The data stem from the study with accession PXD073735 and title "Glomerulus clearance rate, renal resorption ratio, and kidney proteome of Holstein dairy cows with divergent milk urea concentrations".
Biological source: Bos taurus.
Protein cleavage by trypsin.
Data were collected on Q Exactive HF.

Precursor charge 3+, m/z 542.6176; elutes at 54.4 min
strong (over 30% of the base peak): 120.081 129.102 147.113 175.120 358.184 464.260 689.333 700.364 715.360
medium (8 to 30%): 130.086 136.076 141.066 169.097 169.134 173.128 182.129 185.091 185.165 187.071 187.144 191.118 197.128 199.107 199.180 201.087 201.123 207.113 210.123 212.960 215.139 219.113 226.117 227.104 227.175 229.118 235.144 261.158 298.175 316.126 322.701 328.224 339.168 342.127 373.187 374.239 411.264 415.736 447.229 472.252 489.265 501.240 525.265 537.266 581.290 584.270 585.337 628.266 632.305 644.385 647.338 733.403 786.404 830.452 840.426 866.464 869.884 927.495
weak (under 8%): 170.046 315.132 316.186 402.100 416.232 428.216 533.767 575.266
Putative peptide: ILAENLGEAPEDLNK [99%]
Formula: C70H116N18O26 | Explained intensity: 27% | Cleavages seen: 7 of 14 | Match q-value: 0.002 | Protein's organism: Bos taurus | Neutral mass: 1624.831 Da | Order taken from the database: A3-E8, P10-E11
Peak assignments: y(1)-H2O at 129.102; y(1)-NH3 at 130.086; y(1) at 147.113; a(2) at 199.180; b(2) at 227.175; y(2) at 261.158; AEN internal at 315.132; PED internal at 342.127; y(6)++ at 358.184; y(3) at 374.239; LAEN internal at 428.216; y(4) at 489.265; y(6) at 715.360; y(7) at 786.404